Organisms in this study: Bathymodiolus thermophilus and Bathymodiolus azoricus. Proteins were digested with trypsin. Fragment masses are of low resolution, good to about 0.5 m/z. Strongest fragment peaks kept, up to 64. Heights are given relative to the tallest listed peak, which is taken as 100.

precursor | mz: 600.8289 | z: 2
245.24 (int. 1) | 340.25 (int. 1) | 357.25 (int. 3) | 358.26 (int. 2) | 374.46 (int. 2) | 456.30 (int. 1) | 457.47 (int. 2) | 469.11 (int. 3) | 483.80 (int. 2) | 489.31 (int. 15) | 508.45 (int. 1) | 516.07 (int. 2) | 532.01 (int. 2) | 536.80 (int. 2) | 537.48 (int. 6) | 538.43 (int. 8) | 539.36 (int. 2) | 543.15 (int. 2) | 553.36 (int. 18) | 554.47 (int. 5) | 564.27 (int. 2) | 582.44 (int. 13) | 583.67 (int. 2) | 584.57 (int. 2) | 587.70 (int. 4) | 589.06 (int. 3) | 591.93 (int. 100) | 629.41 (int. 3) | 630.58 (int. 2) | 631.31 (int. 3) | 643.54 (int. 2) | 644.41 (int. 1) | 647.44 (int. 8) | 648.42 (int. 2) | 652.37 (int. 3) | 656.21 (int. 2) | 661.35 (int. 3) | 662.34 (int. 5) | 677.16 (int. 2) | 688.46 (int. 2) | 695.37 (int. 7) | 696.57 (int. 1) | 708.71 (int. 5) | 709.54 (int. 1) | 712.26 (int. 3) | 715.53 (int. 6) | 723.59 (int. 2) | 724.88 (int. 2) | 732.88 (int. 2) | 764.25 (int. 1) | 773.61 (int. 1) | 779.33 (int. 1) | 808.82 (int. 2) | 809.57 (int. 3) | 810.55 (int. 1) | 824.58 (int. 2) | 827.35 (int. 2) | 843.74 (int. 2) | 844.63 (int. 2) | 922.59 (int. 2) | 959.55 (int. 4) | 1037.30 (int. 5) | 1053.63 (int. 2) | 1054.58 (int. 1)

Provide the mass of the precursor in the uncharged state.
The m/z less the proton mass (1.00728), all multiplied by 2, is 1199.643 Da.

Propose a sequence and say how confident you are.
QLDELIDQVK
Est. probability: 99%

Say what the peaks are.
mz,ion
469.11,b4-NH3+
489.31,y4+
582.44,b5-NH3+
591.93,precursor-H2O++
695.37,b6-NH3+
715.53,y6+
809.57,b7-H2O+
810.55,b7-H2O+ isotope
959.55,y8+

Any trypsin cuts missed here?
There are none.

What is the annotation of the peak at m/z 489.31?
The signal at m/z 489.31 is annotated y4+: the last 4 residues (DQVK), charge 1+.

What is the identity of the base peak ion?
You are looking at precursor-H2O++ at m/z 591.93, which corresponds to the whole peptide after loss of water.